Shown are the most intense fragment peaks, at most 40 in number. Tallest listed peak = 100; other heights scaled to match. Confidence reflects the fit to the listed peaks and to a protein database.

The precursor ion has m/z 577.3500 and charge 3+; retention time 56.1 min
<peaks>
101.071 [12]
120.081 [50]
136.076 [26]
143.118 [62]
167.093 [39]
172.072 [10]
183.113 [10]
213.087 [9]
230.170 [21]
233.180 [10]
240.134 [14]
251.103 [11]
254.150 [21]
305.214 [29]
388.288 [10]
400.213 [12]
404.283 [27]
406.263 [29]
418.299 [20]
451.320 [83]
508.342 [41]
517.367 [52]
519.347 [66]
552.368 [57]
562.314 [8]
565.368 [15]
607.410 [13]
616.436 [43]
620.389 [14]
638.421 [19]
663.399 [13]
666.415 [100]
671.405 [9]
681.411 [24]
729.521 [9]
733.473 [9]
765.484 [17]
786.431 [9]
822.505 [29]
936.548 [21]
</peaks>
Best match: (+304.21)-TLFVGNLETK(+304.21)
Reliability: firm
Mods: a TMTpro tag on the N-terminus and a TMTpro tag on K10 | Explained intensity: 51% | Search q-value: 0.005 | Source protein: RNA-binding protein 7 (RBM7, Q9Y580) | Protein positions: 11-20 | Species: Homo sapiens
Explained peaks:
y1	451.320
y2	552.368
y3	681.411
b1	406.263
b2	519.347
b3	666.415
b4	765.484
b5	822.505
b6	936.548
y3-H2O	663.399
a3	638.421
int(GN)	172.072
immonium F	120.081
whole tag	305.214

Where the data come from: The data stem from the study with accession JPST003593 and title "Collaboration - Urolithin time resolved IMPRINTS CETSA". In terms of species, the sample is from Homo sapiens. Recorded for this sample: strain: HEK293; material: cells; fraction: 18. Proteolysis: trypsin. Recorded with HCD fragmentation (instrument: Q Exactive).